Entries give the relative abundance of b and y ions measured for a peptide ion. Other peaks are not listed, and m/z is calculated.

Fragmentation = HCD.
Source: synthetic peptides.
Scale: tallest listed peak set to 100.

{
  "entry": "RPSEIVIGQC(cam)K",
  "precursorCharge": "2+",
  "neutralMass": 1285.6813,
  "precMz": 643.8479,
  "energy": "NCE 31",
  "peak_list": {"147.113": [27, "y1"],"254.161": [3, "b2"],"307.143": [100, "y2"],"341.698": [5, "b6^2"],"398.240": [6, "b7^2"],"426.751": [7, "b8^2"],"435.202": [5, "y3"],"470.236": [13, "b4"],"492.223": [65, "y4"],"570.795": [7, "b10^2"],"583.320": [22, "b5"],"605.308": [30, "y5"],"682.388": [73, "b6"],"704.376": [9, "y6"],"795.472": [72, "b7"],"817.460": [4, "y7"],"852.494": [42, "b8"],"980.552": [87, "b9"],"1033.535": [3, "y9"],"1130.587": [13, "y10"],"1140.583": [24, "b10"]}
}

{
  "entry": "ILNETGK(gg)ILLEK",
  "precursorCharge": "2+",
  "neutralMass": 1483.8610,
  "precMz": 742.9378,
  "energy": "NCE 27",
  "peak_list": {"147.113": [21, "y1"],"227.175": [46, "b2"],"276.155": [22, "y2"],"341.218": [24, "b3"],"389.239": [32, "y3"],"470.261": [13, "b4"],"502.324": [25, "y4"],"508.311": [6, "y8^2"],"571.309": [7, "b5"],"572.832": [13, "y9^2"],"615.408": [21, "y5"],"629.854": [100, "y10^2"],"686.396": [68, "y11^2"],"857.545": [12, "y6"],"870.468": [19, "b7"],"914.567": [61, "y7"],"983.552": [21, "b8"],"1015.615": [79, "y8"],"1096.636": [16, "b9"],"1144.657": [46, "y9"],"1209.720": [12, "b10"],"1258.700": [94, "y10"],"1338.763": [7, "b11"],"1371.784": [9, "y11"]}
}

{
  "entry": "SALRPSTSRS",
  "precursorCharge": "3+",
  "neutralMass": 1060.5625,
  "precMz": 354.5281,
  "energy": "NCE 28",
  "peak_list": {"106.050": [3, "y1"],"159.076": [8, "b2"],"317.661": [3, "y6^2"],"349.183": [2, "y3"],"395.712": [9, "y7^2"],"428.262": [1, "b4"],"450.231": [2, "y4"],"452.254": [100, "y8^2"],"478.767": [1, "b9^2"],"487.773": [42, "y9^2"],"537.263": [2, "y5"],"634.315": [13, "y6"]}
}

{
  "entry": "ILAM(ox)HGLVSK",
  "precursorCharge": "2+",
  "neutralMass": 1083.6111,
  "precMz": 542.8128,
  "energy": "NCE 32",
  "peak_list": {"147.113": [29, "y1"],"227.175": [61, "b2"],"234.145": [59, "y2"],"298.213": [18, "b3"],"320.692": [12, "y6^2"],"333.213": [12, "y3"],"394.210": [16, "y7^2"],"429.729": [79, "y8^2"],"445.248": [5, "b4"],"486.271": [93, "y9^2"],"503.319": [33, "y5"],"582.307": [6, "b5"],"639.328": [13, "b6"],"640.378": [55, "y6"],"752.412": [16, "b7"],"787.413": [26, "y7"],"851.481": [23, "b8"],"858.450": [100, "y8"],"971.534": [23, "y9"]}
}

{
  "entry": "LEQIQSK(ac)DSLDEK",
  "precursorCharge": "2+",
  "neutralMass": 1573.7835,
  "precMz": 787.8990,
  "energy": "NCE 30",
  "peak_list": {"147.113": [23, "y1"],"243.134": [54, "b2"],"276.155": [12, "y2"],"371.193": [93, "b3"],"391.182": [12, "y3"],"484.277": [8, "b4"],"504.266": [8, "y4"],"546.264": [7, "y9^2"],"591.298": [26, "y5"],"706.325": [41, "y6"],"876.431": [29, "y7"],"963.463": [100, "y8"],"1091.521": [79, "y9"],"1204.606": [45, "y10"],"1332.664": [7, "y11"]}
}

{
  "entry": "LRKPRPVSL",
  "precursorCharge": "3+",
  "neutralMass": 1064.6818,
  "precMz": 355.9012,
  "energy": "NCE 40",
  "peak_list": {"132.102": [100, "y1"],"219.134": [23, "y2"],"248.174": [7, "b4^2"],"270.192": [36, "b2"],"326.224": [67, "b5^2"],"374.751": [42, "b6^2"],"398.287": [37, "b3"],"424.285": [23, "b7^2"],"467.801": [4, "b8^2"],"495.340": [5, "b4"],"651.441": [3, "b5"],"748.494": [7, "b6"]}
}

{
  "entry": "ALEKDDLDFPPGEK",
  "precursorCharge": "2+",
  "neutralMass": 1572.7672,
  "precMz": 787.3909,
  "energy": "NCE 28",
  "peak_list": {"147.113": [12, "y1"],"185.128": [29, "b2"],"314.171": [12, "b3"],"430.230": [35, "y4"],"527.282": [100, "y5"],"557.293": [12, "b5"],"630.809": [35, "y11^2"],"672.320": [12, "b6"],"674.351": [76, "y6"],"695.330": [29, "y12^2"],"751.872": [6, "y13^2"],"785.404": [6, "b7"],"789.378": [18, "y7"],"900.431": [41, "b8"],"902.462": [12, "y8"],"1017.489": [18, "y9"],"1047.499": [35, "b9"],"1132.516": [41, "y10"],"1260.611": [18, "y11"],"1389.653": [6, "y12"]}
}

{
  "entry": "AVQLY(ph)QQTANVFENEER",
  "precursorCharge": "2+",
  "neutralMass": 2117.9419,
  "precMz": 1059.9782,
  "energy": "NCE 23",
  "peak_list": {"171.113": [7, "b2"],"175.119": [9, "y1"],"299.171": [55, "b3"],"304.162": [12, "y2"],"412.255": [23, "b4"],"433.204": [15, "y3"],"547.247": [34, "y4"],"655.285": [38, "b5"],"676.290": [39, "y5"],"732.839": [2, "y12^2"],"783.344": [23, "b6"],"823.358": [100, "y6"],"854.354": [2, "y13^2"],"910.896": [17, "y14^2"],"911.402": [31, "b7"],"922.427": [29, "y7"],"974.925": [58, "y15^2"],"1012.450": [19, "b8"],"1024.460": [2, "y16^2"],"1036.469": [67, "y8"],"1083.487": [20, "b9"],"1107.506": [51, "y9"],"1197.530": [13, "b10"],"1208.554": [61, "y10"],"1296.598": [41, "b11"],"1336.613": [33, "y11"],"1443.667": [8, "b12"],"1464.671": [41, "y12"],"1572.709": [4, "b13"],"1707.701": [22, "y13"]}
}

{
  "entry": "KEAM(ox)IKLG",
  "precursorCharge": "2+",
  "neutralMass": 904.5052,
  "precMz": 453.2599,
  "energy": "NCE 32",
  "peak_list": {"189.123": [100, "y2"],"258.145": [16, "b2"],"317.218": [56, "y3"],"329.182": [12, "b3"],"359.202": [8, "b6^2"],"389.212": [4, "y7^2"],"415.744": [52, "b7^2"],"430.302": [12, "y4"],"476.217": [28, "b4"],"577.338": [8, "y5"],"589.301": [80, "b5"],"648.375": [44, "y6"],"717.396": [56, "b6"],"777.417": [36, "y7"]}
}